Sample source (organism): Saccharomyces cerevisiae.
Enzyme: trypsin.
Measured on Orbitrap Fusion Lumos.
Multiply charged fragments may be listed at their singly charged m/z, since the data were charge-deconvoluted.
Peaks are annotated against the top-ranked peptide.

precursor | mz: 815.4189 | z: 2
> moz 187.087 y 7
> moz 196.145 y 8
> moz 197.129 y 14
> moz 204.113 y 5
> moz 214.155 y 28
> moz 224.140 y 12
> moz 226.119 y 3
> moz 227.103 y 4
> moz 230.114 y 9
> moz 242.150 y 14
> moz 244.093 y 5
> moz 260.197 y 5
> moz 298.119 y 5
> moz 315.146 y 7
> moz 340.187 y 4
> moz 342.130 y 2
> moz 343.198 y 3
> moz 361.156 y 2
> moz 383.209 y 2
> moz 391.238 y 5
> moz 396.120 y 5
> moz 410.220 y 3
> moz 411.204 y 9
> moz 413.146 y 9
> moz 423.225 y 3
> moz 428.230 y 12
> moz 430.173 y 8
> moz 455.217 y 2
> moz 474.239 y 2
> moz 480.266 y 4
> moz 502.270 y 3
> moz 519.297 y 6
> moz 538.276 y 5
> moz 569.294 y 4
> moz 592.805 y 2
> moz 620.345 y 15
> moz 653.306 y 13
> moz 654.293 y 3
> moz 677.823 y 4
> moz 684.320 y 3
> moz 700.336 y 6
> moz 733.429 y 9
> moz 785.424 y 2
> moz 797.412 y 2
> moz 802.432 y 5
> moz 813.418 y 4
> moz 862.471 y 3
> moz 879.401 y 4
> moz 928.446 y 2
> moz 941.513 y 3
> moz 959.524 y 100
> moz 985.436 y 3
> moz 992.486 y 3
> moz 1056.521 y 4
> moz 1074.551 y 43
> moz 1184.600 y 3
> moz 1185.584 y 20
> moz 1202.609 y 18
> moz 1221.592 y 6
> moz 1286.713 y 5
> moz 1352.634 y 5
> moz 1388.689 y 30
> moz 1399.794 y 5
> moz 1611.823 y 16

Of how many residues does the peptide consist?
13 residues long.

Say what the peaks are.
mz,ion
214.155,a(2)
224.140,b(2)-H2O
227.103,int. PE
230.114,int. TQ
242.150,b(2)
244.093,int. QD
260.197,y(2)
315.146,int. WQ
340.187,int. PEL
342.130,int. DPE
343.198,int. LTQ
361.156,int. TQM
391.238,y(3)
410.220,b(3)-H2O
411.204,b(3)-NH3
423.225,y(7)-NH3++
428.230,b(3)
430.173,int. WQD
455.217,int. DPEL
474.239,int. LTQM
480.266,y(8)++
502.270,y(4)-NH3
519.297,y(4)
538.276,b(4)-H2O
569.294,int. PELTQ
592.805,y(10)-H2O++
620.345,y(5)
653.306,b(5)-H2O
654.293,b(5)-NH3
700.336,int. PELTQM
733.429,y(6)
862.471,y(7)
879.401,b(7)-H2O
941.513,y(8)-H2O
959.524,y(8)
992.486,b(8)-H2O
1074.551,y(9)
1184.600,y(10)-H2O
1185.584,y(10)-NH3
1202.609,y(10)
1221.592,b(10)-H2O
1352.634,b(11)-H2O
1388.689,y(11)

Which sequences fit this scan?
QLWQDPELTQMLK
Est. probability: 0.99

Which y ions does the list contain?
y2, y3, y4, y5, y6, y7, y8, y9, y10 and y11.

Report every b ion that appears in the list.
b2 and b3.